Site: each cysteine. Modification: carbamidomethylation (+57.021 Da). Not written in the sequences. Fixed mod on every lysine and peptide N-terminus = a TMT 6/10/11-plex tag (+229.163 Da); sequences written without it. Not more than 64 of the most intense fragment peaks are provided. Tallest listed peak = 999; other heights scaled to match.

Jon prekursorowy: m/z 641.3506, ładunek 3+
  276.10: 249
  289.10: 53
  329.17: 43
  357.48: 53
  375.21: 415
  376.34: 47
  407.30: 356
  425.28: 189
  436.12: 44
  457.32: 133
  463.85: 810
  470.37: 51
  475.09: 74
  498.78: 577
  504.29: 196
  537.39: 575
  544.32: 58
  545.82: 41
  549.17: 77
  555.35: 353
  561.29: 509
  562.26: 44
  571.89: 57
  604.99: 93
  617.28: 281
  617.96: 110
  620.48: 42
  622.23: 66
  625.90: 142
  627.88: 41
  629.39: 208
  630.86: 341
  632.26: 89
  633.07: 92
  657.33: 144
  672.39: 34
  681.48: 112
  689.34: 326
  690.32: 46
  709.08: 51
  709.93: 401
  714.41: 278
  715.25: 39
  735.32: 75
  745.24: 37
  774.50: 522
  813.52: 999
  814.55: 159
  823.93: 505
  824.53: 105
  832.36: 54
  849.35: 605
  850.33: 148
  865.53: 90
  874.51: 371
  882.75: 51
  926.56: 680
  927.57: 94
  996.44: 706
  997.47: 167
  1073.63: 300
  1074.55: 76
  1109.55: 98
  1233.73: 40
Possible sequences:
#1 VQSLGVLFCQGEVTR (firm)
Modifications: only the fixed ones
Calculated monoisotopic mass: 1921.0294 Da
Precursor mass error: +0.3 ppm
Matched intensity: 86%
Observed mass: 1921.030 Da
Labelled peaks: 276.10: y(2), 329.17: b(1), 375.21: y(3), 376.34: y(3) isotope, 425.28: y(7)++, 457.32: b(2), 463.85: b(7)++, 498.78: y(8)++, 504.29: y(4), 537.39: b(8)++, 544.32: b(3), 555.35: y(9)++, 561.29: y(5), 562.26: y(5) isotope, 604.99: y(10)++, 617.28: b(9)++, 629.39: a(4), 633.07: y(11)++, 657.33: b(4), 681.48: b(10)++, 689.34: y(6), 690.32: y(6) isotope, 709.93: b(11)++, 714.41: b(5), 715.25: b(5) isotope, 774.50: b(12)++, 813.52: b(6), 814.55: b(6) isotope, 823.93: b(13)++, 832.36: y(7)-NH3, 849.35: y(7), 850.33: y(7) isotope, 865.53: b(14)-H2O++, 874.51: b(14)++, 926.56: b(7), 927.57: b(7) isotope, 996.44: y(8), 997.47: y(8) isotope, 1073.63: b(8), 1074.55: b(8) isotope, 1109.55: y(9), 1233.73: b(9)

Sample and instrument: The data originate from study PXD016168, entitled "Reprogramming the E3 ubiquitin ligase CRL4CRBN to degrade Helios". The sample under study is from Homo sapiens. The sample: run type: fraction series; strain: Jurkat; material: cells; health: T-cell acute lymphoblastic leukemia cell line; time: 4 hours; tmt channels: vehicle (DMSO) x3, ALV1 1 µM, ALV2 1 µM; fraction: 5. The peptides result from digestion with trypsin. Instrument: Orbitrap Fusion Lumos; fragmentation: CID. Fragments were measured at unit resolution, so match them within 0.5 m/z.